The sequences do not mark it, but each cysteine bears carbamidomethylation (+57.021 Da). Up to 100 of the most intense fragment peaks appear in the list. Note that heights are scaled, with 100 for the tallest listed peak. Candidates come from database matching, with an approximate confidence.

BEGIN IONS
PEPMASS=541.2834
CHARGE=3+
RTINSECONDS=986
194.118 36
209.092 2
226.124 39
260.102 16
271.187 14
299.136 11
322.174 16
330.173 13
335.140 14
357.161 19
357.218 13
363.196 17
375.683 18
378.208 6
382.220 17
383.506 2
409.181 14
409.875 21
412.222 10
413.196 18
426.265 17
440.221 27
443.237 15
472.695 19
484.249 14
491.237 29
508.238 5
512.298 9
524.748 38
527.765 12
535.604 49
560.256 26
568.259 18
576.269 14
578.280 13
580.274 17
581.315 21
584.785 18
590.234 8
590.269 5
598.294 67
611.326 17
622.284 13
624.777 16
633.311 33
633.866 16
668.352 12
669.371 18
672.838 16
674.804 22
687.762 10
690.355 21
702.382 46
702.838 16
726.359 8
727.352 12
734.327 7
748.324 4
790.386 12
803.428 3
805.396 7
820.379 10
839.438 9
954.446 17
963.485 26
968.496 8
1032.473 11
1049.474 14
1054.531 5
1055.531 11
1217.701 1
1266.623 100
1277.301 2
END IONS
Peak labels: 598.294: y5; 726.359: y6 +Q; 839.438: y7 +L; 484.249: y8^2 +Q; 1054.531: y9 +S; 527.765: y9^2; 584.785: y10^2 +N; 633.311: y11^2 +P; 357.218: b3 +DKL; 581.315: b10^2; 702.838: b12^2 +QD; 580.274: y5-H2O; 576.269: y10-NH3^2; 535.604: p-NH3^3; 299.136: int(PNS); 412.222: int(LPNS)
Top hit: DKLPNSQLQHQDAK
Match probability: 0.99
PTMs: none
Molecular formula: C68H112N22O24
Precursor error: +3.9 ppm
Intensity explained: 25%
Bond coverage: 9 of 13
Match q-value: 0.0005
Observed mass: 1620.828 Da
Order not shown by the fragments: D1-L3, Q11-D12, A13-K14

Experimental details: Experimental condition: extract: PBS wash with protease inhibitors. Protein cleavage by trypsin. Tandem mass spectra were obtained on timsTOF Pro.